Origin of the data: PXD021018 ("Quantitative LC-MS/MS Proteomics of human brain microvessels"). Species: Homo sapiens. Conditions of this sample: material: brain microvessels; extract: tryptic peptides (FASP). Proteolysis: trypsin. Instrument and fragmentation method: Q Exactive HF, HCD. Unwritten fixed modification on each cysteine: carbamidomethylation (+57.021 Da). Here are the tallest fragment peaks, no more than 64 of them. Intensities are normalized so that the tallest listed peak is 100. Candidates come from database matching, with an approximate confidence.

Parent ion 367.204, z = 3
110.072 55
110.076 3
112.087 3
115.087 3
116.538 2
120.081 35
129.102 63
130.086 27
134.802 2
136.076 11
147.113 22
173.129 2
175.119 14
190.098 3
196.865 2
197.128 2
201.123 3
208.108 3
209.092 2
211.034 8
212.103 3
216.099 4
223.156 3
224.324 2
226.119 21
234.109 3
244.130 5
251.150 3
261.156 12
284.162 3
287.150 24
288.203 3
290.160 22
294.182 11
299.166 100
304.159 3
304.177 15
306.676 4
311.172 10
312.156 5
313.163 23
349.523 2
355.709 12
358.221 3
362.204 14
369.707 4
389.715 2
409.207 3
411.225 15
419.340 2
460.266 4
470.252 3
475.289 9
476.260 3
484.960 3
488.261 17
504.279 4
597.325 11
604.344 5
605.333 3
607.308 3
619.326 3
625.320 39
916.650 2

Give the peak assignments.
y1 (147.113) | y2 (261.156) | y3 (362.204) | y4 (475.289) | y5(2+) (306.676) | b2 (304.177) | b4 (488.261) | b5 (625.320) | b5(2+) (313.163) | b6(2+) (369.707) | y1-H2O (129.102) | y1-NH3 (130.086) | y2-NH3 (244.130) | y7-H2O(2+) (389.715) | b2-NH3 (287.150) | b4-H2O (470.252) | b5-H2O (607.308) | b5-H2O(2+) (304.159) | b7-H2O(2+) (411.225) | a4 (460.266) | a5 (597.325) | internal TN (216.099) | internal HL-CO (223.156) | internal HL (251.150) | Imm-H (110.072) | Imm-R-NH3 (112.087) | Imm-F (120.081)

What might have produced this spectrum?
1. FRPSHLTNK | almost certain

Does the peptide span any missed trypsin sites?
No missed cleavages.

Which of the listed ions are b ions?
b2, b4, b5 and b6.